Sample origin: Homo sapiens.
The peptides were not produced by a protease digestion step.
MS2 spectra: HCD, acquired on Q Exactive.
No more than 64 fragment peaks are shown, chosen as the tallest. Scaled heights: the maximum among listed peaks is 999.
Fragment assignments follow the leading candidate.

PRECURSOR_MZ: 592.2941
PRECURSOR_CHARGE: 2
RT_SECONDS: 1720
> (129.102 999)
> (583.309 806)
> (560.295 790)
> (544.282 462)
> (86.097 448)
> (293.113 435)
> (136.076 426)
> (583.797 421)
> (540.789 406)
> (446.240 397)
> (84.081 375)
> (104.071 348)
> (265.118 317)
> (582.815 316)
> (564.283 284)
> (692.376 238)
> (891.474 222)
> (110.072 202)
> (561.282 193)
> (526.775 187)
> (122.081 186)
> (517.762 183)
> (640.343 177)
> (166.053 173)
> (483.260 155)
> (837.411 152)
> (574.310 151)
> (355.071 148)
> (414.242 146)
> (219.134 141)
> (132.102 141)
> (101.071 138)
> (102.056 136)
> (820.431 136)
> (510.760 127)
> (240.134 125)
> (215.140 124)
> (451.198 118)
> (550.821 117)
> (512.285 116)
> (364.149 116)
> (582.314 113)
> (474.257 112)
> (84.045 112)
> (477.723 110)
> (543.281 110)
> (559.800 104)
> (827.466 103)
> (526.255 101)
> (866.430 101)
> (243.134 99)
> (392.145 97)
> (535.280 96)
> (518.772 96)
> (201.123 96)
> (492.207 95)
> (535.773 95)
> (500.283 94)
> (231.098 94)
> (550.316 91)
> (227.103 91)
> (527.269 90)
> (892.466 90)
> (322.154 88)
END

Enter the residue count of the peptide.
Its length is 9 residues.

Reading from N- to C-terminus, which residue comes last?
M, methionine.

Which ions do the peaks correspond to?
84.045 -> imm(E-H2O), 84.081 -> imm(K-NH3), 86.097 -> imm(L/I), 101.071 -> imm(Q), 102.056 -> imm(E), 136.076 -> imm(Y), 166.053 -> y1, 265.118 -> a2, 293.113 -> b2, 322.154 -> y2, 364.149 -> b3, 414.242 -> y7-CH4SO++, 446.240 -> y7++, 451.198 -> y3, 492.207 -> b4, 500.283 -> y4-CH4SO, 510.760 -> y8++, 560.295 -> precursor-CH4SO++, 564.283 -> y4, 692.376 -> y5, 820.431 -> y6, 891.474 -> y7

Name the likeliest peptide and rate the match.
YEAQKLERM(ox)
Confidence: confident
Competing matches: none

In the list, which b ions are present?
b2, b3 and b4.

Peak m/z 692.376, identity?
m/z 692.376 is labelled y5, which refers to the last 5 residues (KLERM), charge 1+.

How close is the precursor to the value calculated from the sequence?
Compared with the calculated m/z (592.2924), the error amounts to +2.8 ppm.